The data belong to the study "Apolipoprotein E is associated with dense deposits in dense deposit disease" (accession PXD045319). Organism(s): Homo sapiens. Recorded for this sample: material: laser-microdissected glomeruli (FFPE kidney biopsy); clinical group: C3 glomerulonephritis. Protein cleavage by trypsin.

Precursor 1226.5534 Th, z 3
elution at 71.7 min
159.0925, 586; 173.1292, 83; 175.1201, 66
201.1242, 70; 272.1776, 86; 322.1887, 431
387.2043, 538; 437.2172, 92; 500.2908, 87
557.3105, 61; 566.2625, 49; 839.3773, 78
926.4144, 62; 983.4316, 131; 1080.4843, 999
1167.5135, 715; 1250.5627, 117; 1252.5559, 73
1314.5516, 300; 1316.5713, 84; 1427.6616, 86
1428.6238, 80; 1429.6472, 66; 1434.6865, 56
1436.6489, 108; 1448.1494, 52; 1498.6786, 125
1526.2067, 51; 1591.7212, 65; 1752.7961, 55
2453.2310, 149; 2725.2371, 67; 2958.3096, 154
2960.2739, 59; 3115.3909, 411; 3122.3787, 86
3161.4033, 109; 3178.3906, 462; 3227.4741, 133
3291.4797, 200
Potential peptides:
1. SLWIGYSFLM[Oxidation]HTGAGDQGGGQALM[Oxidation]SPGSC[Carbamidomethyl]LEDFR [99%]
Modified residues: oxidation on M10, oxidation on M24 and carbamidomethylation on C29 | Chemical formula: C159H237N43O52S3 | Calculated monoisotopic mass: 3676.6385 Da
Peak annotations:
m/z 175.12: y1
m/z 322.19: y2
m/z 437.22: y3
m/z 566.26: y4
m/z 839.38: y6
m/z 926.41: y7
m/z 983.43: y8
m/z 1080.48: y9
m/z 1167.51: y10
m/z 1314.55: y11
m/z 1498.68: y13
m/z 2958.31: y28
m/z 3178.39: y30
m/z 3291.48: y31
m/z 201.12: b2
m/z 387.20: b3
m/z 500.29: b4
m/z 557.31: b5
m/z 1752.80: b16
m/z 1250.56: y11-CH4SO
m/z 3161.40: y30-NH3
m/z 3227.47: y31-CH4SO
m/z 1434.69: b12-H2O
m/z 173.13: a2
m/z 159.09: imm. W